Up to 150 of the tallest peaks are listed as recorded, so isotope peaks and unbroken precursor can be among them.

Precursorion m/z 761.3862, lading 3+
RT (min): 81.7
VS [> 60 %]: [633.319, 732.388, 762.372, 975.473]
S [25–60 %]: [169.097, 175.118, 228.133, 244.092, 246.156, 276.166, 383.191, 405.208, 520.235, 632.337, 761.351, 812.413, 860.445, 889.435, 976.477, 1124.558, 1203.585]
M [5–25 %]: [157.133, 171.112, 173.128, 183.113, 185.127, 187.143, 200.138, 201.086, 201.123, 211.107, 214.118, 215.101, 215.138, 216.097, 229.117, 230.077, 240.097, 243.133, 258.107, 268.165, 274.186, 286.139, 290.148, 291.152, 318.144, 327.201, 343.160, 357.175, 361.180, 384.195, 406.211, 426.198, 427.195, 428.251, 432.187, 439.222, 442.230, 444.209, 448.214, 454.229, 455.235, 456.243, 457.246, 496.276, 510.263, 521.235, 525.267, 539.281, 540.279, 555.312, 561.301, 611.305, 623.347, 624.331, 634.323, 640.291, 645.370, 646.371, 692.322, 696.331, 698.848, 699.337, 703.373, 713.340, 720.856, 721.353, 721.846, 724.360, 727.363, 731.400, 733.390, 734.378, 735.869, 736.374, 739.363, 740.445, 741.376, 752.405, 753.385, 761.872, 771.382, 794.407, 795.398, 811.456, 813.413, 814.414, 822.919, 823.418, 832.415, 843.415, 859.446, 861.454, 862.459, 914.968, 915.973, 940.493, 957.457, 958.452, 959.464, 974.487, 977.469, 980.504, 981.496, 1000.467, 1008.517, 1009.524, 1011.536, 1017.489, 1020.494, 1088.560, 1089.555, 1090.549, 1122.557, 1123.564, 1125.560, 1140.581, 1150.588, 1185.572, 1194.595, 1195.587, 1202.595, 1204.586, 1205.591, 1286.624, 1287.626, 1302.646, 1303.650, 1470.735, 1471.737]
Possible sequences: {"LNVEVDAAPAVDLN(+0.98)QVLN(+0.98)ETR": "98%"}
Formula: C97H160N26O37
Theoretical neutral mass: 2281.1438 Da
Precursor mass error: -3.1 ppm
Backbone bonds with an ion: 17 of 20
Order not fixed by the main ion series: L1-N2, D6-A7, P9-A10
Interpreted peaks: y1 at 175.118, y2 at 276.166, y3 at 405.208, y4 at 520.235, y5 at 633.319, y6 at 732.388, y7 at 860.445, y8 at 975.473, y9 at 1088.560, y10 at 1203.585, y11 at 1302.646, y13 at 1470.735, y13^2+ at 735.869, b2 at 228.133, b3 at 327.201, b4 at 456.243, b5 at 555.312, b7 at 741.376, b8 at 812.413, b10 at 980.504, b12 at 1194.595, y7-NH3 at 843.415, y8-H2O at 957.457, y8-NH3 at 958.452, y10-H2O at 1185.572, y13-NH3^2+ at 727.363, b2-NH3 at 211.107, b4-NH3 at 439.222, b8-H2O at 794.407, a2 at 200.138, a4 at 428.251, int. AP at 169.097, int. AV at 171.112, int. VE-CO at 201.123, int. NV at 214.118, int. VD at 215.101, int. N(+0.98)Q-CO at 216.097, int. VE at 229.117, int. N(+0.98)Q at 244.092, int. DAA at 258.107, int. PAV at 268.165, int. VDA at 286.139, int. NVE at 343.160, int. LN(+0.98)Q at 357.175, int. PAVD at 383.191, int. NVEV at 442.230, int. PAVDL at 496.276, int. PAVDLN(+0.98) at 611.305, int. PAVD isotope at 384.195, y3 isotope at 406.211, b4 isotope at 457.246, y4 isotope at 521.235, y5 isotope at 634.323, y6 isotope at 733.390, y13^2+ isotope at 736.374, b8 isotope at 813.413, b8 2nd isotope at 814.414, y7 isotope at 861.454, y7 2nd isotope at 862.459, y8 isotope at 976.477, y9 isotope at 1089.555, y9 2nd isotope at 1090.549, y10 isotope at 1204.586, y10 2nd isotope at 1205.591, y11 isotope at 1303.650, y13 isotope at 1471.737

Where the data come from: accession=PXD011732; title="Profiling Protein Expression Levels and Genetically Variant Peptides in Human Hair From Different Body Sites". The biological material was derived from Homo sapiens. Enzymatic digestion was performed using trypsin. Tandem mass spectra were obtained on Q Exactive by means of HCD fragmentation.